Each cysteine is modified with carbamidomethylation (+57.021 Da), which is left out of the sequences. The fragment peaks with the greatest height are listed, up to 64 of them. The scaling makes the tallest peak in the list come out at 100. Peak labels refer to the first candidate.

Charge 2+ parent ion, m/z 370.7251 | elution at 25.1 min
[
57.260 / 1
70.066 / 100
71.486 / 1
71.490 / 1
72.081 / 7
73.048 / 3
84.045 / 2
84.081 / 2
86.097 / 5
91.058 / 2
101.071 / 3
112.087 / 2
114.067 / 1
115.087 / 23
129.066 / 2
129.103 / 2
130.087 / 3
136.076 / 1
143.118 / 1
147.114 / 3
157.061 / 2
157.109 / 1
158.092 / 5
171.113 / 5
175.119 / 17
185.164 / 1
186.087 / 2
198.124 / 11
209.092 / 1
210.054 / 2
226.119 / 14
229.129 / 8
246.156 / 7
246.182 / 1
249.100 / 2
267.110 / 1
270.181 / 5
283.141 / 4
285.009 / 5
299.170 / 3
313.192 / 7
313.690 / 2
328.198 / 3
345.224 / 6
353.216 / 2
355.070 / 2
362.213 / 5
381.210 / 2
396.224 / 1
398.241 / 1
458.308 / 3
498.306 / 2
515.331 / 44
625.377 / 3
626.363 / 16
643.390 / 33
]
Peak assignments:
mz,ion
70.066,imm P
72.081,imm V
84.045,imm Q-17
86.097,imm L/I
101.071,imm Q
112.087,imm R-17
143.118,internal GL-28
157.109,y1-18
158.092,y1-17
171.113,internal GL
175.119,y1
186.087,internal QG
198.124,a2
209.092,b2-17
226.119,b2
229.129,y2-17
246.156,y2
270.181,internal GLV
283.141,b3
299.170,internal QGL
328.198,y3-17
345.224,y3
362.213,precursor-17^2+
396.224,b4
398.241,internal QGLV
458.308,y4
498.306,y5-17
515.331,y5
626.363,y6-17
643.390,y6
Interpretation: PQGLVAR - very high
PTMs: none
Molecular formula: C32H57N11O9
Share of listed intensity explained: 80%
Residues the ladder does not order: none

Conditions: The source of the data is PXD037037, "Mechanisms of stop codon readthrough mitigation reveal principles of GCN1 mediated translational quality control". The study covers Caenorhabditis elegans and Homo sapiens. The peptides come from proteins digested with trypsin. Mass spectrometer: Q Exactive HF. Fragmentation method: HCD.